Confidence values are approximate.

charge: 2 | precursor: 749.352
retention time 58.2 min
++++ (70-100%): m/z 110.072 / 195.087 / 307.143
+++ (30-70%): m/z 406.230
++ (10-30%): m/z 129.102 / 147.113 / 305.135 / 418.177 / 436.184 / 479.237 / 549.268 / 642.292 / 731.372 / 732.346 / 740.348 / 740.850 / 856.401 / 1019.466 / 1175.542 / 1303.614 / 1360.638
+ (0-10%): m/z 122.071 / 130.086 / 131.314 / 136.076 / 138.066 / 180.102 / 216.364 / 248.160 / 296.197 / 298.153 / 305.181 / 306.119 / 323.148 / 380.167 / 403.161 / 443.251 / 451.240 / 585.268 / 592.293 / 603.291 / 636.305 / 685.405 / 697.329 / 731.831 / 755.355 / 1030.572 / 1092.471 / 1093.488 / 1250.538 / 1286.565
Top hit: HGQGVYTYADTGTK
Probability correct: 99%
Modifications: none
Formula: C65H96N18O23
Share of listed intensity explained: 68%
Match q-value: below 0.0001
From protein: Radial spoke head 1 homolog (TRIADDRAFT_63914, B3RTM5)
Residues: 123-136
Explained peaks:
- 110.07: imm. H
- 195.09: b2
- 406.23: y4
- 305.14: b3-H2O
- 1360.64: y13
- 129.10: y1-H2O
- 147.11: y1
- 1019.47: y9
- 479.24: b5
- 1175.54: y11
- 740.85: prec-H2O^2+ isotope
- 740.35: prec-H2O^2+
- 642.29: b6
- 1303.61: y12
- 856.40: y8
- 306.12: b3-NH3
- 592.29: y6
- 305.18: y3
- 755.36: y7
- 130.09: y1-NH3
- 248.16: y2
- 1092.47: b10
- 323.15: b3
- 380.17: b4
- 451.24: a5
- 136.08: imm. Y
- 1250.54: b12

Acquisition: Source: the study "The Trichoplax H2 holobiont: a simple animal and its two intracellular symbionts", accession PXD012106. The biological source of the sample is Trichoplax sp. H2. Recorded for this sample: material: whole animals. Cleavage enzyme: trypsin. The spectra come from Q Exactive, and fragmentation was by HCD.